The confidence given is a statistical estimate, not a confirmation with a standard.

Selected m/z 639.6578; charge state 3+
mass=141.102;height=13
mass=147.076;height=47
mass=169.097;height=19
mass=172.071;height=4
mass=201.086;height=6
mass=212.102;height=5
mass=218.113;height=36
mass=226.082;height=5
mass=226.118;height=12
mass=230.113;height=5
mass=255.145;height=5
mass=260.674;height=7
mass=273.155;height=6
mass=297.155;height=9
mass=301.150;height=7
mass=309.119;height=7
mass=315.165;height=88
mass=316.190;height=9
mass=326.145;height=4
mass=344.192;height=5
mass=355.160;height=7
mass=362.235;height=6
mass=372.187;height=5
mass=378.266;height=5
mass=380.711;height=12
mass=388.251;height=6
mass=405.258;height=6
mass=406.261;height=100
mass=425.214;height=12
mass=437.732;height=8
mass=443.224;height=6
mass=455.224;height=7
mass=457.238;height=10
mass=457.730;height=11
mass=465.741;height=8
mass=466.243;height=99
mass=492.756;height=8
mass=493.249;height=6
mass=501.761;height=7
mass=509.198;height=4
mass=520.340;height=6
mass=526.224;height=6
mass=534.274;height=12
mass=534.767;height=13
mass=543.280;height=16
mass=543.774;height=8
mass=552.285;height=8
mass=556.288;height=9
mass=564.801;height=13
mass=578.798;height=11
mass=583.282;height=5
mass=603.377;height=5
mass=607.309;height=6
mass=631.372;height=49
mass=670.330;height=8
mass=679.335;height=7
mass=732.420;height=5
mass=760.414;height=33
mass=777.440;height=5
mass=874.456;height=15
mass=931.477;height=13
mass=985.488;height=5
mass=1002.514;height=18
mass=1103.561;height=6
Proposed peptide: [TMTpro]-TPQENGATAGSGVQPAQ (prob. 99%)
PTMs: a TMTpro tag on the N-terminus
Elemental formula: C73[13C]7H130N22[15N]2O30
Bonds covered: 11 of 16
Protein match: 1-acyl-sn-glycerol-3-phosphate acyltransferase beta (AGPAT2, O15120)
Taxon: Homo sapiens
Neutral mass: 1915.952 Da
Order not shown by the fragments: P2-Q3, A9-V13
Identified fragments: y1 147.076, y2 218.113, y3 315.165, y4 443.224, b1 406.261, b3 631.372, b4 760.414, b5 874.456, b6 931.477, b7 1002.514, b8 1103.561, y2-NH3 201.086, y3-H2O 297.155, y4-H2O 425.214, b7-NH3 985.488, a1 378.266, a3 603.377, a4 732.420, int PA-CO 141.102, int PA 169.097, int NG 172.071, int GAT-H2O 212.102, int PQ 226.118, int GAT 230.113, int GATA 301.150, int PQE 355.160, int SGVQ 372.187, int PQENG 526.224

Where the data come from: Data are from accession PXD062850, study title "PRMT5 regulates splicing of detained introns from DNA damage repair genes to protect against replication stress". The sample material stems from Homo sapiens. The sample: material: Merkel cell carcinoma cells. Digest: trypsin. Acquired on Orbitrap Eclipse with HCD.